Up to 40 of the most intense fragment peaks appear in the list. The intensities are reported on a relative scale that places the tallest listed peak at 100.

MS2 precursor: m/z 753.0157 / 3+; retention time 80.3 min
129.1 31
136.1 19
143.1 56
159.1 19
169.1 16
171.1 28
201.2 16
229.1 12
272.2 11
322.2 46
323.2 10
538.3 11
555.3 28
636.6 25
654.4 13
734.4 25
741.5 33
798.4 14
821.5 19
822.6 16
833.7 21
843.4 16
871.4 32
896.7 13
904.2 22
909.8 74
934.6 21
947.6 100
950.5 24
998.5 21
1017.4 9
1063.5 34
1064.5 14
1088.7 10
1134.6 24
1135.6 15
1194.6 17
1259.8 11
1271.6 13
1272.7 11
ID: MHFVHC(+47.98)FLPVAEGWPGEPR [0.80]
Measured neutral mass: 2256.025 Da
Fragment ions: 1063.5 b8 or y18^2 | 741.5 y6 | 871.4 y15^2 | 555.3 y5 | 950.5 b7 | 998.5 y9 | 159.1 W immonium | 1194.6 y11 | 201.2 y3^2 | 798.4 y7 | 654.4 y12^2 | 538.3 y5-NH3 | 272.2 y2

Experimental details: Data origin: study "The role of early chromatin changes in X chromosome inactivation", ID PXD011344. Taxon: Mus musculus. Recorded for this sample: strain: TX1072 female embryonic stem cell line or derived clone; material: embryonic stem cell nuclear extract; extract: anti-FLAG immunoprecipitation, on-bead digest. Proteolysis: trypsin. Spectra were recorded on Orbitrap Fusion using HCD fragmentation. MS2 resolution: low (0.5 m/z tolerance).